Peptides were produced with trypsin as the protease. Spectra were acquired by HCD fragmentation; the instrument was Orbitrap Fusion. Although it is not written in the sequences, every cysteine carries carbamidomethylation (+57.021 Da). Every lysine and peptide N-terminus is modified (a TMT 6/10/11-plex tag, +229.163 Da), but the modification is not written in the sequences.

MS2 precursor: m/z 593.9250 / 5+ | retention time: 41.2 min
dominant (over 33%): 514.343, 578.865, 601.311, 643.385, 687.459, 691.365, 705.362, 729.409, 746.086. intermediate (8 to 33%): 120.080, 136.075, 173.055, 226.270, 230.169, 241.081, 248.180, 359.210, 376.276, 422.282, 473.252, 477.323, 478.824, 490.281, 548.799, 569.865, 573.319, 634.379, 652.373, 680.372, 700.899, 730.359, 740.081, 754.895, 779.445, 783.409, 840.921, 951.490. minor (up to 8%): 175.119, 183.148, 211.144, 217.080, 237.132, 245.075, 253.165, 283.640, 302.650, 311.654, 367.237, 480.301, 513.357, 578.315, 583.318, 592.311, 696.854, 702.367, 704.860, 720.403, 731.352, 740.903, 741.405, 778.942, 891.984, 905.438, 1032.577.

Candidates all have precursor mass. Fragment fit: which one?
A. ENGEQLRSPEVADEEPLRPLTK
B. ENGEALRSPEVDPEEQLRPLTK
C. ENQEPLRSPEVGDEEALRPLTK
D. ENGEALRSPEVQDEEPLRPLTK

The answer is C.

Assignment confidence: very strong, 99%
Annotated peaks: 705.362 (b10^2+) | 514.343 (y7^2+) | 578.865 (y8^2+) | 729.409 (y11^2+) | 643.385 (y9^2+) | 687.459 (y4) | 746.086 (y18^3+) | 601.311 (b3) | 840.921 (b13^2+) | 230.169 (cleaved tag) | 478.824 (y6^2+) | 730.359 (b4) | 376.276 (y1) | 473.252 (b2) | 634.379 (y9-H2O^2+) | 680.372 (int(PLRSPE)) | 700.899 (y10^2+) | 477.323 (y2) | 783.409 (b12^2+) | 359.210 (b1) | 573.319 (a3) | 422.282 (y5^2+) | 548.799 (b7^2+) | 754.895 (b11^2+) | 173.055 (int(GD)) | 569.865 (y8-H2O^2+) | 779.445 (y12^2+ isotope) | 905.438 (b14^2+) | 183.148 (int(PL-CO)) | 696.854 (b10-NH3^2+) | 592.311 (b8^2+) | 720.403 (y11-H2O^2+) | 778.942 (y12^2+) | 245.075 (int(DE)) | 217.080 (int(DE-CO)) | 891.984 (y14^2+) | 211.144 (int(PL))